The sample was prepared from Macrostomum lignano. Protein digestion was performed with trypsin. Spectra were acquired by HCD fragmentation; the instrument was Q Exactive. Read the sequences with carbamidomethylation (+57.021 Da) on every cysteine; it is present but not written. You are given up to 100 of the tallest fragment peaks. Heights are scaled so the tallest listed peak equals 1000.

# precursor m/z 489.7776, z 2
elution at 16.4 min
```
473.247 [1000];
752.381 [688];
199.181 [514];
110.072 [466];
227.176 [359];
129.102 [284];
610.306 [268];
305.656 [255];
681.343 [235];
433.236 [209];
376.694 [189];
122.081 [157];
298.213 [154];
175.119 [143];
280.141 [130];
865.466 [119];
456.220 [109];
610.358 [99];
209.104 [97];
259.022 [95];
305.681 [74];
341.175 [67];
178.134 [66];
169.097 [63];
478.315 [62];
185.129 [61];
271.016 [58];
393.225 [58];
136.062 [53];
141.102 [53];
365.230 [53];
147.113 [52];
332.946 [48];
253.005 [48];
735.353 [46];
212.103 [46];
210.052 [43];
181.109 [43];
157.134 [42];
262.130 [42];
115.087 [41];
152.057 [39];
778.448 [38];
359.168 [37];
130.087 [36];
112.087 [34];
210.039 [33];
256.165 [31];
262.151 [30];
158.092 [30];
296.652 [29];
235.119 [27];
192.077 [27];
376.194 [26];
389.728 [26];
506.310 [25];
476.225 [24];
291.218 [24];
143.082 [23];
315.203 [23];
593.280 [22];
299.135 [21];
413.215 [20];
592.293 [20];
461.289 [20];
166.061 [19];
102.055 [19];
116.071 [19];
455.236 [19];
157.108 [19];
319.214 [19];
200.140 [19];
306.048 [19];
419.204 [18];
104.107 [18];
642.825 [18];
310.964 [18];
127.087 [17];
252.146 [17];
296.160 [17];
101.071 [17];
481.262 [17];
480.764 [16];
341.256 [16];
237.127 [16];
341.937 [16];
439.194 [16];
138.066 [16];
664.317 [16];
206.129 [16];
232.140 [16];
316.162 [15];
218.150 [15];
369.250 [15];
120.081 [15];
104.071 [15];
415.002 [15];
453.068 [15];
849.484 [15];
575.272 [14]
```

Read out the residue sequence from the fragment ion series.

Taking the precursor at m/z 489.7776 with its charge of 2+, we get a neutral mass of 977.541 Da.

Take water plus a proton (19.018) as the start and read the y series from the C-terminus:
y1 175.119: +156.101 = R
y2 262.151: +87.032 = S
y3 376.194: +114.043 = N
y4 473.247: +97.053 = P
y5 610.306: +137.059 = H
y6 681.343: +71.037 = A
y7 752.381: +71.038 = A
y8 865.466: +113.085 = L/I
End of the y ladder to MH+: 113.08 = L/I

b series, reading in from the N-terminus, initial value a proton (1.007):
b2 227.176: +226.169 = perhaps L/I + L/I
b3 298.213: +71.037 = A
b4 369.250: +71.037 = A
b5 506.310: +137.060 = H

So the match is ILAAHPNSR, and its mass works out to 977.541 Da. These steps cannot tell L from I.

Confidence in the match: 99%
Marked peaks: H immonium at 110.072, R-NH3 immonium at 112.087, int AA-CO at 115.087, int AA at 143.082, y1-H2O+ at 157.108, int LA-CO at 157.134, y1-NH3+ at 158.092, y1+ at 175.119, int AH-CO at 181.109, int LA at 185.129, a2+ at 199.181, int AH at 209.104, int PN at 212.103, b2+ at 227.176, int HP at 235.119, y4++ at 237.127, int LAA at 256.165, y2+ at 262.151, int AAH at 280.141, y5-H2O++ at 296.652, b3+ at 298.213, int PNS at 299.135, y5++ at 305.656, y6++ at 341.175, a4+ at 341.256, y3-NH3+ at 359.168, b4+ at 369.250, y3+ at 376.194, y7++ at 376.694, int LAAH at 393.225, y8++ at 433.236, y4-H2O+ at 455.236, y4-NH3+ at 456.220, y4+ at 473.247, a5+ at 478.315, precursor-NH3++ at 481.262, b5+ at 506.310, y5-H2O+ at 592.293, y5-NH3+ at 593.280, y5+ at 610.306, y6-NH3+ at 664.317, y6+ at 681.343, y7-NH3+ at 735.353, y7+ at 752.381, y8+ at 865.466